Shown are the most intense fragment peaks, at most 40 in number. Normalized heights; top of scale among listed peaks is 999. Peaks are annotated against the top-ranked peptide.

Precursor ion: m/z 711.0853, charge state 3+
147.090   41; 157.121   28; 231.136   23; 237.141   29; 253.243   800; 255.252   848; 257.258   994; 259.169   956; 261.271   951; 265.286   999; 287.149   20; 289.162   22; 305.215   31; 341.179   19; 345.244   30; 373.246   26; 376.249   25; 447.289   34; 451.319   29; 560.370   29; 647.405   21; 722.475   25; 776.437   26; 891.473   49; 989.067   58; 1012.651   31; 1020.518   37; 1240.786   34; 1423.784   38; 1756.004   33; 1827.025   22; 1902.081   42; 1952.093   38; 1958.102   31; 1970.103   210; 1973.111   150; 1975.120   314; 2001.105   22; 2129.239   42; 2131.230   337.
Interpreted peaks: y1 +K[TMTpro] (451.319), y3 +EK[TMTpro] (1012.651), y5 +EV (1240.786), y10 (1756.004), b1 +[TMTpro]-A (376.249), b2 +A (447.289), b3 +L (560.370), b4 +S (647.405), b5 +E (776.437), b6 +D (891.473), b7 +E (1020.518), parent (2131.230), tag ion (305.215)
Best match: [TMTpro]-AALSEDEVEK[TMTpro]K[TMTpro] - 90%
Calculated mass: 2130.2354 Da | Cleavages seen: 9 of 10 | Neutral mass: 2130.234 Da

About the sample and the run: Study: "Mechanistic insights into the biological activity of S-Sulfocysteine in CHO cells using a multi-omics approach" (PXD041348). The biological source of the sample is Cricetulus griseus. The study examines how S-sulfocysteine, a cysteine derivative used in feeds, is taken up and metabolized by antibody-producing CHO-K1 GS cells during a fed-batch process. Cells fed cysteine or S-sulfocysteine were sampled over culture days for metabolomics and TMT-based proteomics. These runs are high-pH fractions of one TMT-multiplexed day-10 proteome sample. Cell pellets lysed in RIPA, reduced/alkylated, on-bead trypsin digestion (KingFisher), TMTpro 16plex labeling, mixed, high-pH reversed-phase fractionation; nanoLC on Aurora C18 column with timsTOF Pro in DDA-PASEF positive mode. The sample: run type: fraction series; strain: CHO-K1 GS; material: cells; extract: tryptic peptides, high pH reversed-phase fraction; fraction: fraction 2. Proteolysis: trypsin. MS/MS acquired on timsTOF Pro.